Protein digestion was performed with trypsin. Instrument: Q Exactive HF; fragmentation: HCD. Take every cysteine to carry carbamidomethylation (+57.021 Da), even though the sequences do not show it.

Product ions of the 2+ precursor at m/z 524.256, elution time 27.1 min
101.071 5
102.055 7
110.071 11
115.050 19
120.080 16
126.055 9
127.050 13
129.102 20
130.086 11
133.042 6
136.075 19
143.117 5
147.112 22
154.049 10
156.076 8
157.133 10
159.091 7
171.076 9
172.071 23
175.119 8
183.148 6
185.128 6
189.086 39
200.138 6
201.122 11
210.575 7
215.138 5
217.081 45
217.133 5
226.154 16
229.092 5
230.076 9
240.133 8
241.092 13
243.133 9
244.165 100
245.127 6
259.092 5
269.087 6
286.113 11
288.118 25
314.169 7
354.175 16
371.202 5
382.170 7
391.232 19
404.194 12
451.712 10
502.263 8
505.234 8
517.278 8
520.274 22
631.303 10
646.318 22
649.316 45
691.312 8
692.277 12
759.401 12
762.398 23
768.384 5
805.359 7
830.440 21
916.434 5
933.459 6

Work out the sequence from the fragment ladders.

Since the precursor at m/z 524.256 has charge 2+, its neutral mass is 1046.497 Da.

y ions, from the C-terminus, starting at water plus a proton (19.018):
y1 147.112: +128.094 = K
y2 244.165: +97.053 = P
y3 391.232: +147.067 = F
y4 520.274: +129.042 = E
y5 649.316: +129.042 = E
y6 762.398: +113.082 = L/I
y8 933.459: +171.061 = a gap that may be G + N (this step gives no order)
Intact peptide (MH+) less the final y ion: 114.05 = possibly N, or G + G

b ions read from the N-terminal end; the starting point is a proton (1.007):
b? 115.050: +114.043 = possibly N, or G + G
b? 172.071: +57.021 = G
b? 286.113: +114.042 = N

Result: [114.043 Da]GNLEEFPK, incomplete where a mass is shown. Read L as L or I.

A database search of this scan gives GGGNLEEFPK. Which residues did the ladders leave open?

GG weighs 114.043, for the gap of 114.043.
The whole peptide comes to 1046.503 Da, against 1046.497 measured.

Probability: 0.99
What each peak is:
* 102.055 = imm. E
* 115.050 = b2
* 120.080 = imm. F
* 129.102 = y1-18
* 130.086 = y1-17
* 147.112 = y1
* 172.071 = b3
* 226.154 = y2-18
* 229.092 = internal-GGN
* 244.165 = y2
* 269.087 = b4-17
* 286.113 = b4
* 382.170 = b5-17
* 391.232 = y3
* 502.263 = y4-18
* 520.274 = y4
* 631.303 = y5-18
* 649.316 = y5
* 762.398 = y6
* 916.434 = y8-17
* 933.459 = y8